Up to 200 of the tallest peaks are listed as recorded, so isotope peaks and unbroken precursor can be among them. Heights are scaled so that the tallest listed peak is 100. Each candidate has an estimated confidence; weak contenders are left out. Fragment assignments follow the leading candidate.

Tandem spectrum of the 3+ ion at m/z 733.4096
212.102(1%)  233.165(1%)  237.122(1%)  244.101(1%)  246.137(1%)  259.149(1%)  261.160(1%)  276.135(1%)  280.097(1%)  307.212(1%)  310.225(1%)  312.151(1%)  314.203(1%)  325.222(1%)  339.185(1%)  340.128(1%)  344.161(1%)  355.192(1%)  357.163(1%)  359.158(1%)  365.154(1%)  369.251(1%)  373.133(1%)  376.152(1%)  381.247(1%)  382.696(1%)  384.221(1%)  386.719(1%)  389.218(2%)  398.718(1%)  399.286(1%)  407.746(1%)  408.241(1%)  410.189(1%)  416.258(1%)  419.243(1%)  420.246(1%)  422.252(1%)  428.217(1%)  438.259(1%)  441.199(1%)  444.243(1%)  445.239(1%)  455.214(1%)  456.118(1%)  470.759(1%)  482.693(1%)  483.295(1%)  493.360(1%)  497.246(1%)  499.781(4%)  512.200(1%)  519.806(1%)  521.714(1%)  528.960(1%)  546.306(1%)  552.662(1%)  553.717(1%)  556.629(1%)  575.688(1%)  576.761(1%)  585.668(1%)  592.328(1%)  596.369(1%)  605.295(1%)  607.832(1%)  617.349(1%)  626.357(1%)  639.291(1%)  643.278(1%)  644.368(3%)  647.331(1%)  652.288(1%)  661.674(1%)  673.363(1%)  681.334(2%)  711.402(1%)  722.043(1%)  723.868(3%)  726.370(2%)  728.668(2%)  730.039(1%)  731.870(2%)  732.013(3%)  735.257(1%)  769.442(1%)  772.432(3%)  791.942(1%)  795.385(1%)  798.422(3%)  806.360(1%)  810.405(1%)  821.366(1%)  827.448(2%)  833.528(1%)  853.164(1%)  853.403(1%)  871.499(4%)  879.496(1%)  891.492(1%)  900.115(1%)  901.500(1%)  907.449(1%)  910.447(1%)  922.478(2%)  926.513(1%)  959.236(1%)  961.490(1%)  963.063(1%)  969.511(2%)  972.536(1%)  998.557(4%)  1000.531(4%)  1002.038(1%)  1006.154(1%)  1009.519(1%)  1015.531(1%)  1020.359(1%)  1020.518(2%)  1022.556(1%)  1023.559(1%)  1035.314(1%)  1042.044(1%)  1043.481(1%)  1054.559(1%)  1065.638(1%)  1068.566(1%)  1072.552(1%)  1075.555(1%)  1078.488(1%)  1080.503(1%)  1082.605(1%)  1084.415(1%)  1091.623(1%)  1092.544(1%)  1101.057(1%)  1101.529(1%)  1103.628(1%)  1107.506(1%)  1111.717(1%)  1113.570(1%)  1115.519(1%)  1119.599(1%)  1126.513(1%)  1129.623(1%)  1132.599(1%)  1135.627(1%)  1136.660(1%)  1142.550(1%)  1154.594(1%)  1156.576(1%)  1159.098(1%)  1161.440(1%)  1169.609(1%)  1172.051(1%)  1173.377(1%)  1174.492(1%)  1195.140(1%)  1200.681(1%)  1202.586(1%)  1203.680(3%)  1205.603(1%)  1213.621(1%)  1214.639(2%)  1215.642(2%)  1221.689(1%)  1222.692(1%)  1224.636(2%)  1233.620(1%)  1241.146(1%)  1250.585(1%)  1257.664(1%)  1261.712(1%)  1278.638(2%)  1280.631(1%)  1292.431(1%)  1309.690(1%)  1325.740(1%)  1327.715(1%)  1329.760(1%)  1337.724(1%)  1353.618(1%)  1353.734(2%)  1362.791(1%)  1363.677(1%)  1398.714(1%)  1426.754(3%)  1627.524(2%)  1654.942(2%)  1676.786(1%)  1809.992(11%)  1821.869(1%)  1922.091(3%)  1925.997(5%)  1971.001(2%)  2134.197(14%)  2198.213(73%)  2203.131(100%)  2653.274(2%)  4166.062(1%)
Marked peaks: [(276.135, "b2"), (325.222, "b3-CH4SO"), (386.719, "b7++"), (389.218, "b3"), (416.258, "y3"), (499.781, "y8++"), (626.357, "y5-H2O"), (644.368, "y5"), (673.363, "b6"), (772.432, "b7"), (827.448, "y14++"), (871.499, "b8"), (901.500, "y7"), (998.557, "y8"), (1113.570, "y9"), (1136.660, "b11-CH4SO"), (1214.639, "y10"), (1215.642, "y10 iso1"), (1309.690, "y11-H2O"), (1327.715, "y11"), (1426.754, "b13"), (1809.992, "y16"), (2198.213, "p")]
Potential peptides:
1. M(ox)KLGVQVVITDPEKLDQIR, probability 90%
Calculated mass: 2197.2140 Da; Mass error: -3.2 ppm; Matched intensity: 32%; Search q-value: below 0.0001; Protein: T-complex protein 1 subunit alpha (TCP1, P17987); Organism: Homo sapiens

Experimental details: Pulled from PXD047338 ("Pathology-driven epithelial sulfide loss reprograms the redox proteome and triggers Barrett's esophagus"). In terms of species, the sample is from Homo sapiens. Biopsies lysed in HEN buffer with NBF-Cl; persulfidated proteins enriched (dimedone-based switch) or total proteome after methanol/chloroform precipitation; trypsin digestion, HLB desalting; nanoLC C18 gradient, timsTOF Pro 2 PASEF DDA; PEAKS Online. Conditions of this sample: material: esophageal biopsy. For digestion, trypsin was used. The instrument in this experiment was timsTOF Pro 2.